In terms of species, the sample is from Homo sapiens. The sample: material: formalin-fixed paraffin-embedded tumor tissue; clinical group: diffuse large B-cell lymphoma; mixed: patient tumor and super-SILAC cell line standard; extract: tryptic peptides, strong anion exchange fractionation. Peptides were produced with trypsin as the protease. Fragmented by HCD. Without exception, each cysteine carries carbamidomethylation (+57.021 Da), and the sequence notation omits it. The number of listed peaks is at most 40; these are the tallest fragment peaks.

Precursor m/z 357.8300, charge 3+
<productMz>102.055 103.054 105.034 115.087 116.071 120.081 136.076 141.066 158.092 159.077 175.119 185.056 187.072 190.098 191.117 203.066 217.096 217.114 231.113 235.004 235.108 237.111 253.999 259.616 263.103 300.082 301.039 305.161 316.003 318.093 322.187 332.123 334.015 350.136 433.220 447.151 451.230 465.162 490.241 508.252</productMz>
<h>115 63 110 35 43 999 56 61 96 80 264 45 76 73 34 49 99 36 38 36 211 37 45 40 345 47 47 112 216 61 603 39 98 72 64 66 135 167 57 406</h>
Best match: FDSDVGEFR
Estimated confidence: 0.99
Formula: C47H66N12O17
Theoretical neutral mass: 1070.4669 Da
Neutral mass: 1070.468 Da
Stretches of unproven order: F1-D2
Peaks accounted for:
mz,ion
120.081,F immonium
322.187,y2
508.252,y4
263.103,b2
175.119,y1
235.108,a2
465.162,b4
451.230,y3
102.055,E immonium
305.161,y2-NH3
158.092,y1-NH3
159.077,GE-CO internal
187.072,GE internal
350.136,b3
447.151,b4-H2O
433.220,y3-H2O
318.093,DSD internal
490.241,y4-H2O
203.066,DS internal
300.082,DSD-H2O internal
185.056,DS-H2O internal
332.123,b3-H2O
217.114,y3-H2O++